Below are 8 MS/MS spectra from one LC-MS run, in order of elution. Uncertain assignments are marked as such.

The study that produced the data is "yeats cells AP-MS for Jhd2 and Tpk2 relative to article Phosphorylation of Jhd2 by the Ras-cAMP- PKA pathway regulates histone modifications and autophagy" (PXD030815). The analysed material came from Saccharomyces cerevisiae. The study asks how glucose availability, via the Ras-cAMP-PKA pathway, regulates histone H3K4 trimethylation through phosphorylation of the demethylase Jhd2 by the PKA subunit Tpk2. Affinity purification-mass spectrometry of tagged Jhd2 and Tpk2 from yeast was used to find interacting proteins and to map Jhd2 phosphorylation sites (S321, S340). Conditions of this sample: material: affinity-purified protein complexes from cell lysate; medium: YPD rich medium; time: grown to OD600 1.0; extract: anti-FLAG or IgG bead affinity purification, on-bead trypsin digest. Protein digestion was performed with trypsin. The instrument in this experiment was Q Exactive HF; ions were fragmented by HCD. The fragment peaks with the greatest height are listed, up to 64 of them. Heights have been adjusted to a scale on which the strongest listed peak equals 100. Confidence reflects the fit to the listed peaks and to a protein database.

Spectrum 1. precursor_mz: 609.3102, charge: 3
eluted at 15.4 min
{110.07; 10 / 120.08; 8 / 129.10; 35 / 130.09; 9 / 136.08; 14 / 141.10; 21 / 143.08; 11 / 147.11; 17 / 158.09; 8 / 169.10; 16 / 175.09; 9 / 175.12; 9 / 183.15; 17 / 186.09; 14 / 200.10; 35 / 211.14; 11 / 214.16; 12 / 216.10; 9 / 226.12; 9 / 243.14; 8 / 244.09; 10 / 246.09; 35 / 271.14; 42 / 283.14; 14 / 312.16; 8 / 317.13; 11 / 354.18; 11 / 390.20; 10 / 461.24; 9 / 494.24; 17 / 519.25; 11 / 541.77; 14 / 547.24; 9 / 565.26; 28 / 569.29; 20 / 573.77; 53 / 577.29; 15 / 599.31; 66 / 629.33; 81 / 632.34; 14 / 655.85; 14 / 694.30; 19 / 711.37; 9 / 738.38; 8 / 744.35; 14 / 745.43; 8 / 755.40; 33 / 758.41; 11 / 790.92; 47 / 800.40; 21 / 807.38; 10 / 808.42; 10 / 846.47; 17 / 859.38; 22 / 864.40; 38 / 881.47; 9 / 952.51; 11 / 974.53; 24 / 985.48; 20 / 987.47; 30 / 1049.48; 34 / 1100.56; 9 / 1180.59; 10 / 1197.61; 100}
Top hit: GGMAAQIPIKDDPAANEK (confidence 99%)
Elemental formula: C77H128N22O27S | Calculated mass: 1824.9040 Da | Species: Saccharomyces cerevisiae | Residues whose order the peaks leave open: G1-M3, A5-Q6, I7-P8, P13-A14, N16-E17
Fragment matches: 129.10 (y1-H2O), 130.09 (y1-NH3), 141.10 (internal PA-CO), 143.08 (internal AA), 147.11 (y1), 158.09 (internal AN-CO), 169.10 (internal PA), 183.15 (internal IP-CO), 186.09 (internal AN), 200.10 (internal AQ), 211.14 (internal IP), 216.10 (internal NE-CO), 244.09 (internal NE), 246.09 (b3), 271.14 (internal AAQ), 317.13 (b4), 354.18 (internal PAAN), 390.20 (y3), 461.24 (y4), 494.24 (y9++), 541.77 (y10-H2O++), 569.29 (internal PIKDD), 629.33 (y6), 655.85 (y12++), 711.37 (y13-NH3++), 744.35 (y7), 755.40 (y14++), 790.92 (y15++), 859.38 (y8), 987.47 (y9), 1100.56 (y10), 1180.59 (y11-NH3)

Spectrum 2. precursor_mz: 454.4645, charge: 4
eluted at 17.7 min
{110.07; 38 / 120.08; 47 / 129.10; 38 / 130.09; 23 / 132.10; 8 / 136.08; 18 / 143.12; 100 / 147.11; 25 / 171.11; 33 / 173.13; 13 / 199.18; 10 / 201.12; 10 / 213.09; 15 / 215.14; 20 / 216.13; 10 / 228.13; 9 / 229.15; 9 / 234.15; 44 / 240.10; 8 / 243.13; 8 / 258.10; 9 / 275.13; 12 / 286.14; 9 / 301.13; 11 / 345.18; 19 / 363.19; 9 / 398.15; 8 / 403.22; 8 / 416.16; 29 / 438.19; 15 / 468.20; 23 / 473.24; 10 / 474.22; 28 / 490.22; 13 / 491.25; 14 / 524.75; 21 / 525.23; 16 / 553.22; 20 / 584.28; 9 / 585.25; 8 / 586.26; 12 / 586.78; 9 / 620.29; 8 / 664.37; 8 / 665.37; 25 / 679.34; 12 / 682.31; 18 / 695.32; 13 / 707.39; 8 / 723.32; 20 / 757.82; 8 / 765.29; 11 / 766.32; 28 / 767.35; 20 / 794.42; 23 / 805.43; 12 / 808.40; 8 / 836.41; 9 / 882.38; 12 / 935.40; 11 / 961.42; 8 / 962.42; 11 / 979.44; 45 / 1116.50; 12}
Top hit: IGLDYHHPDFEQESK (confidence 99%)
Elemental formula: C81H115N21O27 | Calculated mass: 1813.8271 Da | Species: Saccharomyces cerevisiae | Residues whose order the peaks leave open: I1-G2, D4-H6
Fragment matches: 110.07 (imm(H)), 120.08 (imm(F)), 129.10 (y1-H2O), 130.09 (y1-NH3), 136.08 (imm(Y)), 143.12 (a2), 147.11 (y1), 171.11 (b2), 213.09 (internal PD), 216.13 (y2-H2O), 234.15 (y2), 275.13 (internal HH), 286.14 (internal GLD), 301.13 (internal YH), 345.18 (y3-H2O), 363.19 (y3), 416.16 (internal DYH), 438.19 (internal YHH), 473.24 (y4-H2O), 474.22 (y4-NH3), 490.22 (y8++), 491.25 (y4), 524.75 (b9++), 553.22 (internal DYHH), 620.29 (y5), 757.82 (y12-NH3++), 766.32 (y12++), 767.35 (y6), 836.41 (b7), 882.38 (y7), 961.42 (y8-H2O), 979.44 (y8), 1116.50 (y9)

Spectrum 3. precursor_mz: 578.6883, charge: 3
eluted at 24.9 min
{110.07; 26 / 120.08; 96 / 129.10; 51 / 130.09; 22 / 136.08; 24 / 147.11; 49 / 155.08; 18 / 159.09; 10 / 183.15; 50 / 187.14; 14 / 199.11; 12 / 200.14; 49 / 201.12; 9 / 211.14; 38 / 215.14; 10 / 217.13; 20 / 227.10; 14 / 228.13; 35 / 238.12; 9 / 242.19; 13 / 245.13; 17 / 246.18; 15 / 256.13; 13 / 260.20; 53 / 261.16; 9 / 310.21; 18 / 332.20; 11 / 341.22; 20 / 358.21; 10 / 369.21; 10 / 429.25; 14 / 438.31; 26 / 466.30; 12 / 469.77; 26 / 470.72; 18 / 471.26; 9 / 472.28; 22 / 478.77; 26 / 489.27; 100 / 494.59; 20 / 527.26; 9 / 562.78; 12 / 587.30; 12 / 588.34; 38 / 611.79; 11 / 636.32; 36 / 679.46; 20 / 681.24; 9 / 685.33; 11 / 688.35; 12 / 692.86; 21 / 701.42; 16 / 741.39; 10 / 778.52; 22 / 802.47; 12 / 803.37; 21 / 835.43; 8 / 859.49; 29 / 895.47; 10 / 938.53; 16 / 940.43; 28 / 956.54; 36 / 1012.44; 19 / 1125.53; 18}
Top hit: NIIKPIVPGTIVPSGTK (confidence 99%)
Elemental formula: C80H140N20O22 | Calculated mass: 1733.0451 Da | Species: Saccharomyces cerevisiae | Residues whose order the peaks leave open: N1-I2, K4-I6, P13-T16
Fragment matches: 129.10 (y1-H2O), 130.09 (y1-NH3), 147.11 (y1), 200.14 (a2), 228.13 (b2), 238.12 (internal PGT-H2O), 256.13 (internal PGT), 310.21 (internal PIV), 341.22 (b3), 369.21 (internal PGTI), 438.31 (internal KPIV), 469.77 (y10-H2O++), 478.77 (y10++), 489.27 (y5), 588.34 (y6), 679.46 (b6), 701.42 (y7), 778.52 (b7), 802.47 (y8), 859.49 (y9), 938.53 (y10-H2O), 956.54 (y10)

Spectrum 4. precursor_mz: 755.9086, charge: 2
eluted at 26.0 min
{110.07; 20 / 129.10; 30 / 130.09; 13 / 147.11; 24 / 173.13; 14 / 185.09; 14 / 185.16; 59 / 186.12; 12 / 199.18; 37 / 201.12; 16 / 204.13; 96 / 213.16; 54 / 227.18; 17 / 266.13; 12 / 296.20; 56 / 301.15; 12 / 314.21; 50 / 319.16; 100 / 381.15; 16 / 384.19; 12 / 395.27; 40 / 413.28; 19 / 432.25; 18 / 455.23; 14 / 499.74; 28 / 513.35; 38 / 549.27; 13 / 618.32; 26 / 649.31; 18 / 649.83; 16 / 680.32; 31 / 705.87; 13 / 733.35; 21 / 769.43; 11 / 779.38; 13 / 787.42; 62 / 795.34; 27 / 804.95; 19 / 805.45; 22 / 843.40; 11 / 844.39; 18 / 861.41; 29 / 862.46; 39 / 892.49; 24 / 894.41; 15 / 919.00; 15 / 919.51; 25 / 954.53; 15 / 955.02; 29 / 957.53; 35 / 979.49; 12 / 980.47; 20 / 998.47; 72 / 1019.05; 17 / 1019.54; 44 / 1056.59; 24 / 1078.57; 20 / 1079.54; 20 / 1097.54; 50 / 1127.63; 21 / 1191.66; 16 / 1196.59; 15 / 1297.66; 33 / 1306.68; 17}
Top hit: SPAGAAVGIPLSDVEK (confidence 45%); or SPAGAAVGLPLSDVEK (confidence 45%)
Leucine and isoleucine cannot be told apart here.
Fragment matches (first sequence): 129.10 (y1-H2O), 130.09 (y1-NH3), 147.11 (y1), 185.09 (b2), 384.19 (b5), 455.23 (b6), 787.42 (y7), 957.53 (y9), 1056.59 (y10), 1127.63 (y11)

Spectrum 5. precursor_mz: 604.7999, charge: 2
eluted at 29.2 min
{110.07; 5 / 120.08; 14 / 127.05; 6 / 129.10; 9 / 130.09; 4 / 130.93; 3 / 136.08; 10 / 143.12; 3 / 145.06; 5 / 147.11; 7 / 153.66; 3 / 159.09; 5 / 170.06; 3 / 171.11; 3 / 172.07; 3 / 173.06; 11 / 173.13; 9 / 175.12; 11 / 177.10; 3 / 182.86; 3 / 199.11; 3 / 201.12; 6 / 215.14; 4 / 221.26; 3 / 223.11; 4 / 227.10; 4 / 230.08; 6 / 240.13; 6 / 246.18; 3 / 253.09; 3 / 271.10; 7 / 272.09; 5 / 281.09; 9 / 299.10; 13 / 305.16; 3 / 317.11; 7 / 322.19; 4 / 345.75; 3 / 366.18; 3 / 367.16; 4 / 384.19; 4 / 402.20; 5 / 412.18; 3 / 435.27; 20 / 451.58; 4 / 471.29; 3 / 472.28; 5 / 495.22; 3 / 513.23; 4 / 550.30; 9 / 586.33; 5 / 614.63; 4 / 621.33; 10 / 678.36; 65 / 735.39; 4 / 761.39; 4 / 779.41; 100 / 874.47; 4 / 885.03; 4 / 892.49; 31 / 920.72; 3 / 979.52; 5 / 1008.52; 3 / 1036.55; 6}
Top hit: GDGSLTGADLFR (confidence 99%)
Elemental formula: C51H81N15O19 | Calculated mass: 1207.5833 Da | Residues whose order the peaks leave open: G1-D2
Fragment matches: 120.08 (imm(F)), 145.06 (a2), 173.06 (b2), 173.13 (internal SL-CO), 175.12 (y1), 201.12 (internal SL), 215.14 (internal LT), 230.08 (b3), 299.10 (b4-H2O), 305.16 (y2-NH3), 317.11 (b4), 322.19 (y2), 412.18 (b5-H2O), 435.27 (y3), 513.23 (b6-H2O), 550.30 (y4), 621.33 (y5), 678.36 (y6), 761.39 (y7-H2O), 779.41 (y7), 874.47 (y8-H2O), 892.49 (y8), 979.52 (y9), 1036.55 (y10)

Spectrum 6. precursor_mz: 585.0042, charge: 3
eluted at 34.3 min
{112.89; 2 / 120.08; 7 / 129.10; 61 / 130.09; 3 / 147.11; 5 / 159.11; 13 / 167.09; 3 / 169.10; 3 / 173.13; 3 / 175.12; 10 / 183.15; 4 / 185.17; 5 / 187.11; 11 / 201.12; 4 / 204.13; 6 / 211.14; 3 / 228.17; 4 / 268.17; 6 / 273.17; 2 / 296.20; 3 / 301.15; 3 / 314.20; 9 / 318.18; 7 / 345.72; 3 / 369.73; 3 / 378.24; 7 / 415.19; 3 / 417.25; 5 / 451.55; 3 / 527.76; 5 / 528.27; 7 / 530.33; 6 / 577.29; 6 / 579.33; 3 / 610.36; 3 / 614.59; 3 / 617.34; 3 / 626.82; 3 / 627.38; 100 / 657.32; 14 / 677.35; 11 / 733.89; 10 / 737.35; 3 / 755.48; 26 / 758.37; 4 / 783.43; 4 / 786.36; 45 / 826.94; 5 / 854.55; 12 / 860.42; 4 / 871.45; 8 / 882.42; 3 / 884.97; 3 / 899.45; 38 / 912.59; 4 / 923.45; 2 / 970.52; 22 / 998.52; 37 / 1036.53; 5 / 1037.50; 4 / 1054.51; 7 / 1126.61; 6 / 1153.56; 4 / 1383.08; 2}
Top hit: REELEELVKPLLER (confidence 90%)
Elemental formula: C77H133N21O25 | Calculated mass: 1751.9781 Da | Species: Saccharomyces cerevisiae | Residues whose order the peaks leave open: R1-E3, L4-E5, L12-E13
Fragment matches: 175.12 (y1), 183.15 (internal PL-CO), 211.14 (internal PL), 228.17 (internal VK), 314.20 (y5++), 369.73 (y6-NH3++), 378.24 (y6++), 415.19 (b3), 417.25 (y3), 530.33 (y4), 579.33 (p-NH3+++), 610.36 (y5-NH3), 627.38 (y5), 657.32 (b5), 755.48 (y6), 758.37 (a6), 786.36 (b6), 854.55 (y7), 871.45 (a7), 882.42 (b7-NH3), 899.45 (b7), 970.52 (a8), 998.52 (b8), 1126.61 (b9)

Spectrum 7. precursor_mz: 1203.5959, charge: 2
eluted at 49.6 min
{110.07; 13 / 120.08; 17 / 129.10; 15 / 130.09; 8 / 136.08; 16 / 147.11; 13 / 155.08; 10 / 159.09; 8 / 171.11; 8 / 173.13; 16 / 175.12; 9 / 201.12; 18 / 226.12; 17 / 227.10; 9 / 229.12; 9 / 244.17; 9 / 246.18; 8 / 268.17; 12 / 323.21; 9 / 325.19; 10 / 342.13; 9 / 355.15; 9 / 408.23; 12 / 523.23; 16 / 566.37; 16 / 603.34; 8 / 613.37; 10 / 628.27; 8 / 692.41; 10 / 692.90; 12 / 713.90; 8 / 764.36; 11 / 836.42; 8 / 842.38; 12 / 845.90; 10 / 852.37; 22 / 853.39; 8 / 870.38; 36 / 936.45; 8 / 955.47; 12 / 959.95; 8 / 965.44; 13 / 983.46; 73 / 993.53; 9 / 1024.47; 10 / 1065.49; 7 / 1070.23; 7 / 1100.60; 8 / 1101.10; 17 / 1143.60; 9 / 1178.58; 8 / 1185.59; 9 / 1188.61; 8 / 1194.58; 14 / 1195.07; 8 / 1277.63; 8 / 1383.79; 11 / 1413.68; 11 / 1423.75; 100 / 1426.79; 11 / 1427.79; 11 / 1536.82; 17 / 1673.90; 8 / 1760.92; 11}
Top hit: SPTC[Carbamidomethyl]TVSHIPGYINYLDELVK (confidence 90%)
Elemental formula: C108H168N26O34S | Calculated mass: 2405.1937 Da | Species: Saccharomyces cerevisiae | Residues whose order the peaks leave open: S1-V6, P10-I13
Fragment matches: 110.07 (imm(H)), 129.10 (y1-H2O), 130.09 (y1-NH3), 136.08 (imm(Y)), 147.11 (y1), 155.08 (internal PG), 173.13 (internal TV-CO), 201.12 (internal TV), 229.12 (internal LD), 246.18 (y2), 268.17 (internal IPG), 603.34 (y5), 628.27 (b6-H2O), 764.36 (b14++), 842.38 (a8), 845.90 (b15++), 852.37 (b8-H2O), 870.38 (b8), 955.47 (a9), 959.95 (b17++), 965.44 (b9-H2O), 983.46 (b9), 993.53 (y8), 1024.47 (b18++), 1194.58 (p-H2O++), 1413.68 (b13), 1423.75 (y12), 1536.82 (y13), 1673.90 (y14), 1760.92 (y15)

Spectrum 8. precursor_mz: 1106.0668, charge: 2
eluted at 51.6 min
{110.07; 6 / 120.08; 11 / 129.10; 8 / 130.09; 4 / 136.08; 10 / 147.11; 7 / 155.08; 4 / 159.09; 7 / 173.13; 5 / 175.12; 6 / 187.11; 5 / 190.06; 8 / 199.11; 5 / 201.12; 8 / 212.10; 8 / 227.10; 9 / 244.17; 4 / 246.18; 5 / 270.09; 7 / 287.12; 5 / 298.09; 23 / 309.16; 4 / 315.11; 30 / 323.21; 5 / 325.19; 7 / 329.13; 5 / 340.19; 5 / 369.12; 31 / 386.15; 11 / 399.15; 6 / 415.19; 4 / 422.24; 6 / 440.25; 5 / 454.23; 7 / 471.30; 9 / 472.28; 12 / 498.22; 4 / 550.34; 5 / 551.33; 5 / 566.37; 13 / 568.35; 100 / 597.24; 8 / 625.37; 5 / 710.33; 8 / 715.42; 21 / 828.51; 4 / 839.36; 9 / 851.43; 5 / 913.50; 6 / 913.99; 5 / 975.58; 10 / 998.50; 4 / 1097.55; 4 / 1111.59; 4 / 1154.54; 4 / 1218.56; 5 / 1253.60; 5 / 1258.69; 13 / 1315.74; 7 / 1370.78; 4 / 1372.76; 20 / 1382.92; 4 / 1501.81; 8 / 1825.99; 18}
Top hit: [Carbamidomethyl]-C[Carbamidomethyl]PAPNLEGGPSVFIFPPNIK (confidence 70%); or other (confidence 30%)
Fragment matches: 120.08 (imm(F)), 129.10 (y1-H2O), 130.09 (y1-NH3), 147.11 (y1), 155.08 (internal GP), 187.11 (internal SV), 190.06 (a1), 212.10 (internal PN), 287.12 (a2), 309.16 (internal PPN), 315.11 (b2), 325.19 (internal PNL), 386.15 (b3), 422.24 (internal PPNI), 471.30 (y4), 551.33 (y5-NH3), 568.35 (y5), 597.24 (b5), 710.33 (b6), 715.42 (y6), 828.51 (y7), 839.36 (b7), 913.50 (y17++), 975.58 (y8), 1097.55 (p-NH3++), 1218.56 (b12-H2O), 1315.74 (y12), 1372.76 (y13), 1501.81 (y14), 1825.99 (y17)